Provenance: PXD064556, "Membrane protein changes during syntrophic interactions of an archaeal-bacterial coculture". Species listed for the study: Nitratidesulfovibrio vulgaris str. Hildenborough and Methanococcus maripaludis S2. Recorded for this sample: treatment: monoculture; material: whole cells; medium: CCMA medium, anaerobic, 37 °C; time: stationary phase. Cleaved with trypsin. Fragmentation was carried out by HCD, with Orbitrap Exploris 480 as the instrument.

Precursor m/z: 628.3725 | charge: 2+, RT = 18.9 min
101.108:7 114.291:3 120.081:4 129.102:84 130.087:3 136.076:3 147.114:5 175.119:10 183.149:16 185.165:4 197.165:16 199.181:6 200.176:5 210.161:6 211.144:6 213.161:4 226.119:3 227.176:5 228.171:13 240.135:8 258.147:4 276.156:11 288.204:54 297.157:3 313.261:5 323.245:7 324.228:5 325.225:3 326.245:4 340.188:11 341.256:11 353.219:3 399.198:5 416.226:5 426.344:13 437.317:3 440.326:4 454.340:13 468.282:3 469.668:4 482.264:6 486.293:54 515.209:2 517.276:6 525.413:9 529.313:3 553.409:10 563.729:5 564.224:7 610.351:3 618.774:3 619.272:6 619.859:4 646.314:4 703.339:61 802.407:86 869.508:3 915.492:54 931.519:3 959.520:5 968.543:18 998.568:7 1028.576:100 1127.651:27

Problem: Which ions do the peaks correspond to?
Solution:
1028.576: y9
802.407: y7
703.339: y6
915.492: y8
288.204: y2
1127.651: y10
968.543: b9
228.171: b2
454.340: b4
426.344: a4
341.256: b3
553.409: b5
175.119: y1
525.413: a5
101.108: a1
323.245: b3-H2O
199.181: LI-CO internal
517.276: y4
211.144: b2-NH3
210.161: b2-H2O
200.176: a2
227.176: LI internal
324.228: b3-NH3
313.261: a3
646.314: y5
185.165: VL-CO internal
213.161: VL internal
619.859: p-NH3^2
326.245: VLI internal
437.317: b4-NH3

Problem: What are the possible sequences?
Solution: KVLIVGENDIR - 99%

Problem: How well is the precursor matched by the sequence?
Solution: That is an error of +0.7 ppm, since the calculated m/z is 628.3721.

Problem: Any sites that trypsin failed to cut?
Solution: The enzyme failed to cut after K1, giving a count of 1.

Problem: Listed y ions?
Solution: y1, y2, y4, y5, y6, y7, y8, y9 and y10.

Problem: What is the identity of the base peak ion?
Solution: The annotation at m/z 1028.576 is y9, which stands for the last 9 residues (LIVGENDIR), charge 1+.